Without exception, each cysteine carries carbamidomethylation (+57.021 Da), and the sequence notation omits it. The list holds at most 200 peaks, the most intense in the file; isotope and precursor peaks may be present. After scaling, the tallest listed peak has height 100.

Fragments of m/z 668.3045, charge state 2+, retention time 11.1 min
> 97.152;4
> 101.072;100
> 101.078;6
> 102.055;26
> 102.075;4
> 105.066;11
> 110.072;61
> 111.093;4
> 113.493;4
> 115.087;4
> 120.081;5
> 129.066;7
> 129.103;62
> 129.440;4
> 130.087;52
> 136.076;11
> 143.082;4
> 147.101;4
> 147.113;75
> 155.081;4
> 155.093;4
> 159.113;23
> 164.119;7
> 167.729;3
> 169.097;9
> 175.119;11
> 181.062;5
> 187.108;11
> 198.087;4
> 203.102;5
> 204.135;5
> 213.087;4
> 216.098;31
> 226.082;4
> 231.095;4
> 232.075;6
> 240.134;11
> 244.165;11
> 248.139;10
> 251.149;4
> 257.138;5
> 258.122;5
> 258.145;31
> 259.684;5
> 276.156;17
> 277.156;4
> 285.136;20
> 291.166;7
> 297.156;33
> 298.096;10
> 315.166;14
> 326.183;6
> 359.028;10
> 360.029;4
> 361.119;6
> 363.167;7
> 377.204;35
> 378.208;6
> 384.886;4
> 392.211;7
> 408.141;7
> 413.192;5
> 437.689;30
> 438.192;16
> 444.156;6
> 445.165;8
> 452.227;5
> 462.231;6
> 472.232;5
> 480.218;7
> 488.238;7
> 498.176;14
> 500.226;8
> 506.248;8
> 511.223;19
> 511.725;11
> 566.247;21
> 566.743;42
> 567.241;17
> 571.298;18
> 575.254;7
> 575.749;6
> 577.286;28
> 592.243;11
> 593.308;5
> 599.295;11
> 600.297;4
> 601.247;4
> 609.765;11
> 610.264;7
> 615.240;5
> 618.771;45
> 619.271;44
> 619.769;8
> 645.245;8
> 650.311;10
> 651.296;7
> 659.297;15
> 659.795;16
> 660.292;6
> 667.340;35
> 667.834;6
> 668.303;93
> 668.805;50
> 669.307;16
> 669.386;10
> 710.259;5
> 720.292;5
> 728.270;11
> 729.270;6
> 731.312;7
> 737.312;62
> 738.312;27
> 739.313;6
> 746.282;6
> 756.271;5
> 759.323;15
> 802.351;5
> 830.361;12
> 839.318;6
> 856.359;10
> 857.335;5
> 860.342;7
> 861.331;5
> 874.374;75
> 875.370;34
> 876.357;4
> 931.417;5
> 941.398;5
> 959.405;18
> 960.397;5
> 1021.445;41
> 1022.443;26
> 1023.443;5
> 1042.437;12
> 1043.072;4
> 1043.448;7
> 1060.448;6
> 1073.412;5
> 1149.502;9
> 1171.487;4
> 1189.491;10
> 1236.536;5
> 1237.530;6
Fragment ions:
immonium Q	101.072
parent(2+)	668.303
y7	874.374
y1	147.113
y1-18	129.103
y6	737.312
immonium H	110.072
y1-17	130.087
parent(2+)+i	668.805
y10(2+)	618.771
y10(2+)+i	619.271
y9-17(2+)	566.743
y8	1021.445
y3	377.204
y7+i	875.370
b3-18	297.156
y2-18	258.145
int SQ	216.098
y7(2+)	437.689
y5	577.286
y6+i	738.312
y8+i	1022.443
immonium E	102.055
a2	159.113
y9-18(2+)	566.247
int FH	285.136
y8(2+)	511.223
b8	959.405
a5	571.298
y9-17(2+)+i	567.241
y2	276.156
parent(2+)+2i	669.307
y7(2+)+i	438.192
parent-17(2+)	659.795
parent-18(2+)	659.297
b6	759.323
int HCAE	498.176
b3	315.166
b7	830.361
b9-18	1042.437
b2	187.108
b5	599.295
y8(2+)+i	511.725
y10-18(2+)	609.765
int HC	298.096
b10	1189.491
y7-18	856.359
b2-18	169.097
y9	1149.502
y4	506.248
int FHC	445.165
int SQFH	500.226
y10(2+)+2i	619.769
int SQF	363.167
y9(2+)	575.254
y4-18	488.238
y10-18(2+)+i	610.264
b9-18+i	1043.448
b9	1060.448
y10+i	1237.530
y6+2i	739.313
parent-17(2+)+i	660.292
y3+i	378.208
int CA	232.075
int CAE	361.119
b4	462.231
y7-17	857.335
y10	1236.536
y6-17	720.292
immonium F	120.081
b8-18	941.398
y8+2i	1023.443
int FH-28	257.138
int QFH	413.192
b10-18	1171.487
y2+i	277.156
b5+i	600.297
int SQ-18	198.087
immonium Q+i	102.075
Hits:
  VSQFHCAETEK (0.99)
Elemental formula: C56H86N16O20S
Intensity explained: 80%
Precursor neutral mass: 1334.594 Da
Residues the ladder does not order: none

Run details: Digest: trypsin. Frag. method: HCD.